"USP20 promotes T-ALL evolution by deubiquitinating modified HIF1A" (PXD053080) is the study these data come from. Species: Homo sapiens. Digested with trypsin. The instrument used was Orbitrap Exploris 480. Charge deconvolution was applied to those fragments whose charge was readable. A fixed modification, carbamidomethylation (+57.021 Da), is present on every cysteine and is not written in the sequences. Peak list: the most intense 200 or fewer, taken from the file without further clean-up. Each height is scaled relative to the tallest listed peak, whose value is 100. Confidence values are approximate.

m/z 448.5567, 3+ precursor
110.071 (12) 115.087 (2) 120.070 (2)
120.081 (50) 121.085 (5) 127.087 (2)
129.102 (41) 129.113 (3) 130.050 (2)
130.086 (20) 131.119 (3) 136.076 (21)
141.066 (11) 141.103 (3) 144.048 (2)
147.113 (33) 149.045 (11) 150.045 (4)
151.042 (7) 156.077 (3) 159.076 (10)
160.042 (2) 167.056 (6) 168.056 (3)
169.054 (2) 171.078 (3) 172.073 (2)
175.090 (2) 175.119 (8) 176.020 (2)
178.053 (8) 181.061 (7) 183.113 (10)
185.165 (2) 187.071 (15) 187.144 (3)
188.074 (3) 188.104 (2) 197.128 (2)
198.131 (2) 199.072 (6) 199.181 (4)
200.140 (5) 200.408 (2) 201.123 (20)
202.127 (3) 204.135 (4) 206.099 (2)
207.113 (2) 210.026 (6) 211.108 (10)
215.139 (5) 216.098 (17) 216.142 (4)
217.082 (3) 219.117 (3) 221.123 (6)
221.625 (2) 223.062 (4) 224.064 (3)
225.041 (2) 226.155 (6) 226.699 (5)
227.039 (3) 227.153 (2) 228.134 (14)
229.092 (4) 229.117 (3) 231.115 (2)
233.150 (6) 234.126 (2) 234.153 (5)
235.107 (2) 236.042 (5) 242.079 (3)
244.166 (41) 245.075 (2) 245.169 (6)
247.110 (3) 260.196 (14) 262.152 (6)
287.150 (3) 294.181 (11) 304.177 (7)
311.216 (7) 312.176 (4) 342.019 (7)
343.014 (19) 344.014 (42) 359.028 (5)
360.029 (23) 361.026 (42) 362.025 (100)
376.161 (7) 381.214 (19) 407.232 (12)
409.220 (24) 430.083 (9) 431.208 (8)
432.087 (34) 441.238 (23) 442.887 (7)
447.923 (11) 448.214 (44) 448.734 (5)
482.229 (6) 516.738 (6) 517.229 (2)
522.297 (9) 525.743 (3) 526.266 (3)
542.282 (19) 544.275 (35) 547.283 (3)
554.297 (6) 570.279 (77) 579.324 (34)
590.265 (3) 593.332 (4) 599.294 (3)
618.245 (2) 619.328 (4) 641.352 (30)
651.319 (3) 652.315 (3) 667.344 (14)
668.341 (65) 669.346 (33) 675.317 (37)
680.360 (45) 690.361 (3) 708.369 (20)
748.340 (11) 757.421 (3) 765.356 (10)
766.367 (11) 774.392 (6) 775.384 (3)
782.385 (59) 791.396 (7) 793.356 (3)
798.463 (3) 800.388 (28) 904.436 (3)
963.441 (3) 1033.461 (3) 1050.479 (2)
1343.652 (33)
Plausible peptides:
#1 FRHEVMYSFK	confident, 99%
Molecular formula: C63H90N16O15S; Theoretical neutral mass: 1342.6492 Da; Precursor error: -0.7 ppm; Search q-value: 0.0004; Neutral mass: 1342.648 Da; Residues the ladder does not order: F1-R2
Fragment annotation:
110.071	immonium H
120.081	immonium F
121.085	immonium F isotope
129.102	y1-H2O+
129.113	immonium R
130.086	y1-NH3+
136.076	immonium Y
147.113	y1+
221.123	b3++
221.625	b3++ isotope
287.150	b2-NH3+
294.181	y2+
304.177	b2+
381.214	y3+
441.238	b3+
442.887	precursor-NH3+++
482.229	b7++
516.738	b8-H2O++
517.229	b8-NH3++
525.743	b8++
526.266	y4-H2O+
542.282	a4+
544.275	y4+
570.279	b4+
652.315	b5-NH3+
675.317	y5+
774.392	y6+
782.385	b6-H2O+
800.388	b6+
1033.461	b8-NH3+
1050.479	b8+
1343.652	precursor+